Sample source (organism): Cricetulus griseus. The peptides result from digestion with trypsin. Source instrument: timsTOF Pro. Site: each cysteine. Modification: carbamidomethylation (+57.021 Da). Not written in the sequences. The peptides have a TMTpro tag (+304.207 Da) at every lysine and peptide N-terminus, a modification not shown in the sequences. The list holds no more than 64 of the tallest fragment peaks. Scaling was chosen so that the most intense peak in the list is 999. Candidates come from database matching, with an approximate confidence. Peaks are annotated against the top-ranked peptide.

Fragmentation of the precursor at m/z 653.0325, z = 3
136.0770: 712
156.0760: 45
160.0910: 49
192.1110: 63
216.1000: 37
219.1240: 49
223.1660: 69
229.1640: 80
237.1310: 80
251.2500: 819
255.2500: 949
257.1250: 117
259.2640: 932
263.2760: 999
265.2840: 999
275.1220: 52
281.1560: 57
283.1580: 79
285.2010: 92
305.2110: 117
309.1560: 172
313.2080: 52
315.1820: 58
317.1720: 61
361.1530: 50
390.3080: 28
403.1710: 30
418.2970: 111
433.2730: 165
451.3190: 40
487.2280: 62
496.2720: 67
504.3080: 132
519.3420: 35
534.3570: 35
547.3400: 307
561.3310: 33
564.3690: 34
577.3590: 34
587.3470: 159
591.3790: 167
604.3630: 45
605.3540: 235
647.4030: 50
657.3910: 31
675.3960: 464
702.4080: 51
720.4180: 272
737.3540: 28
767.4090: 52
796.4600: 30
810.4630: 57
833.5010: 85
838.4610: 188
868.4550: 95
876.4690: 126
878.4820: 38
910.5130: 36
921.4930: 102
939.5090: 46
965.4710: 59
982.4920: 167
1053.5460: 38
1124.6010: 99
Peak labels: 451.32 (y1) | 534.36 (y2) | 591.38 (y3) | 720.42 (y4) | 833.50 (y5) | 418.30 (b1) | 547.34 (b2) | 675.40 (b3) | 838.46 (b4) | 939.51 (b5) | 1053.55 (b6) | 1124.60 (b7) | 702.41 (y4-H2O) | 657.39 (b3-H2O) | 921.49 (b5-H2O) | 390.31 (a1) | 519.34 (a2) | 647.40 (a3) | 810.46 (a4) | 136.08 (imm(Y)) | 305.21 (cleaved tag)
Proposed sequence: LEQYTNAIEGT(-h2o)K [90%]
PTMs: dehydration on T11; Formula: C75[13C]14H143N17[15N]4O27; Theoretical neutral mass: 1956.0813 Da; Precursor mass error: -2.9 ppm; Share of listed intensity explained: 29%; Bonds covered: 11 of 11